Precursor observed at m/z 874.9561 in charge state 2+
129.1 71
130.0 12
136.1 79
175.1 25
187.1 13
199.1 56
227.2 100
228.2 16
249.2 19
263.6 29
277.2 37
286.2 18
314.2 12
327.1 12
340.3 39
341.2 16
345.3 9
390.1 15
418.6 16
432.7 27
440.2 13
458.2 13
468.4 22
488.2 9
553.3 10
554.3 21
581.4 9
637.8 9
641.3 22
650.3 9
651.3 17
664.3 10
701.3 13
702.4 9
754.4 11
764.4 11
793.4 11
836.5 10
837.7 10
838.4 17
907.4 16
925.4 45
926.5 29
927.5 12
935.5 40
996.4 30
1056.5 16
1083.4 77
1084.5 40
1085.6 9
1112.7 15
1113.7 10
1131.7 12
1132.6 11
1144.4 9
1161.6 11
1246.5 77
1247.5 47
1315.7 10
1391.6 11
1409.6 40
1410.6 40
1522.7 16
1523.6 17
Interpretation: ILLYYSAGNLSTMFR (99%)
Modified residues: none | Calculated monoisotopic mass: 1747.8967 Da | Matched intensity: 53% | Cleavages seen: 10 of 14 | Protein's organism: Xenopus laevis | Order taken from the database: G8-N9, T12-F14
Fragment assignments: 136.1 [Y immonium] | 175.1 [y1] | 199.1 [a2] | 227.2 [b2] | 340.3 [b3] | 554.3 [y4] | 641.3 [y5] | 754.4 [y6] | 907.4 [y8-H2O] | 925.4 [y8] | 926.5 [y8 iso1] | 996.4 [y9] | 1083.4 [y10] | 1084.5 [y10 iso1] | 1246.5 [y11] | 1247.5 [y11 iso1] | 1391.6 [y12-H2O] | 1409.6 [y12] | 1522.7 [y13] | 1523.6 [y13 iso1]

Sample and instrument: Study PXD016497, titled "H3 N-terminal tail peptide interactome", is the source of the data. This one is from Xenopus laevis. Sample conditions: material: egg extract; extract: biotinylated H3.3 N-terminal tail peptide pull-down, streptavidin beads. Protease: trypsin. Run on Orbitrap Fusion, fragmented with HCD. Fragment m/z values are accurate only to about 0.5.